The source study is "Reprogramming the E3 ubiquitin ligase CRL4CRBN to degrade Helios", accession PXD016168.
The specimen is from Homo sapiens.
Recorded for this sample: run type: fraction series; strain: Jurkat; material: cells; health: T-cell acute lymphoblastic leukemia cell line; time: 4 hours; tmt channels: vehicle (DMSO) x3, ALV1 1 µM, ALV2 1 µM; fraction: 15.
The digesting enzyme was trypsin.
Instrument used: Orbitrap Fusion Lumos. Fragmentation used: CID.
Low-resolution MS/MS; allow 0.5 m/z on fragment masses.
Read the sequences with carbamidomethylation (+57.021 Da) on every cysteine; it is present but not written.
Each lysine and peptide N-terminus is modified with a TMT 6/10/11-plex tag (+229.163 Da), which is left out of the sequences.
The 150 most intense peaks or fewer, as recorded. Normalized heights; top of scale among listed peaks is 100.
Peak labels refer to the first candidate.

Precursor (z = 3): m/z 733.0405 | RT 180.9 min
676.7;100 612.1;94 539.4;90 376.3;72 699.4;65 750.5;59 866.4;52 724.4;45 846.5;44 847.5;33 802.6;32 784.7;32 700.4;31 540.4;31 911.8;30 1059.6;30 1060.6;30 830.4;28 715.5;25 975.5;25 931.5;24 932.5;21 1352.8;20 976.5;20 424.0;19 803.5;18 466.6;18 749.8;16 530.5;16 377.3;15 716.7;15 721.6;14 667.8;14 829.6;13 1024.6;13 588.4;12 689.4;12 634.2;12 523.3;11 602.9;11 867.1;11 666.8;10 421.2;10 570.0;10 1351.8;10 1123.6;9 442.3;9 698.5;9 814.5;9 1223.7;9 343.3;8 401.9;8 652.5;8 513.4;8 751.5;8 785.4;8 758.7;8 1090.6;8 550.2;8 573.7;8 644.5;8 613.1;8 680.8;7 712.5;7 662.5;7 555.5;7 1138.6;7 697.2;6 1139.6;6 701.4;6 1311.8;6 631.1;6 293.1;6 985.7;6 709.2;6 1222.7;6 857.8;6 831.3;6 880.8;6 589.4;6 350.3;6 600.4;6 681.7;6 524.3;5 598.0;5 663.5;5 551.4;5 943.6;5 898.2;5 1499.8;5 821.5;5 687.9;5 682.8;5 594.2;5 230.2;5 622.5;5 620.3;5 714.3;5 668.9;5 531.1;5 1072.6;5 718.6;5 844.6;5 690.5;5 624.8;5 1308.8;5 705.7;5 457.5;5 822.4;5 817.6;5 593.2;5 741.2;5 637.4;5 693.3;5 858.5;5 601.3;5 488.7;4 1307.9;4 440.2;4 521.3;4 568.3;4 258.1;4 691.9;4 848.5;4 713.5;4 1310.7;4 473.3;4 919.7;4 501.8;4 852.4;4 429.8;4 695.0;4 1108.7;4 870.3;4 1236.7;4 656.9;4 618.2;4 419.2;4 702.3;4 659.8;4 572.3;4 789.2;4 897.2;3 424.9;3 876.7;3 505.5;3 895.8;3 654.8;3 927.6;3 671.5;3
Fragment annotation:
mz,ion
376.3,y1 +K
539.4,y2 +Y
699.4,y3 +C
846.5,y4 +F
424.0,y4²⁺
975.5,y5 +E
1138.6,y6 +Y
570.0,y6²⁺
634.2,y7²⁺ +Q
698.5,y8²⁺ +E
588.4,b3 +MVQ
689.4,b4 +T
802.6,b5 +L
401.9,b5²⁺
931.5,b6 +E
466.6,b6²⁺
1059.6,b7 +Q
530.5,b7²⁺
1222.7,b8 +Y
612.1,b8²⁺
1351.8,b9 +E
676.7,b9²⁺
749.8,b10²⁺ +F
911.8,b12²⁺ +CY
442.3,b2-H2O
602.9,b8-H2O²⁺
377.3,y1 13C
540.4,y2 13C
589.4,b3 13C
690.5,b4 13C
700.4,y3 13C
803.5,b5 13C
Assignment: MVQTLEQYEFCYK
Reliability: very strong
Elemental formula: C94[13C]8H155N19[15N]2O28S2
Share of listed intensity explained: 47%
Backbone bonds with an ion: 10 of 12